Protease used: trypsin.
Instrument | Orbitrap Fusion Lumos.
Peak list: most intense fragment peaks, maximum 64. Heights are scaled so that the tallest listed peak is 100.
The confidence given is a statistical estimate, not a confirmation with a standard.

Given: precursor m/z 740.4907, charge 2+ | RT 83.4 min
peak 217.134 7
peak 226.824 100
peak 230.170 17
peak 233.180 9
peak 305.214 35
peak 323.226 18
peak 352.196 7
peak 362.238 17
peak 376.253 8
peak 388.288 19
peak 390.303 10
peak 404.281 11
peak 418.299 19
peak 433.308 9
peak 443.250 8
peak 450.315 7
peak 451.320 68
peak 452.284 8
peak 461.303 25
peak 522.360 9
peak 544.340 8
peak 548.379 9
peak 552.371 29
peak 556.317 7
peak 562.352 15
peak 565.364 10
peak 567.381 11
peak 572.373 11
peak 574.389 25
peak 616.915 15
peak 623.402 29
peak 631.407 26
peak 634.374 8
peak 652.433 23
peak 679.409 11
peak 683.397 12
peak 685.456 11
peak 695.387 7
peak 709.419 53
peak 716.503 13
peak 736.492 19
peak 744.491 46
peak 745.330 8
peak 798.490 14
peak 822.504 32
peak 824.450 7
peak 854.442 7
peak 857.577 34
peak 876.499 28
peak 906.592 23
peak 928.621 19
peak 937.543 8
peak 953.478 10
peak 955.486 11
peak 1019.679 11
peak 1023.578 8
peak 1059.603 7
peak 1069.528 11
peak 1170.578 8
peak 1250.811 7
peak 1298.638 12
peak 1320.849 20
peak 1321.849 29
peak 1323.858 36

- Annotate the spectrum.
  451.320 is y1 +K[TMTpro], 552.371 is y2 +T, 623.402 is y3 +A, 736.492 is y4 +I, 906.592 is y6 +GL, 1019.679 is y7 +L, 362.238 is b1 +[TMTpro]-G, 461.303 is b2 +V, 574.389 is b3 +L, 631.407 is b4 +G, 744.491 is b5 +L, 857.577 is b6 +I, 928.621 is b7 +A, 433.308 is a2, 716.503 is a5, 305.214 is tag ion

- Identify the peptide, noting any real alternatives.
  [TMTpro]-GVLGLIATK[TMTpro]
Est. probability: 0.99
Close rivals: n/a
Further peaks fit a co-eluting peptide: [TMTpro]-GISFLVGATNTTTLNSYR [z=3] - 562.352 is b3, 709.419 is b4, 822.504 is b5, 854.442 is y7, 955.486 is y8, 1069.528 is y9, 1170.578 is y10, 1298.638 is y12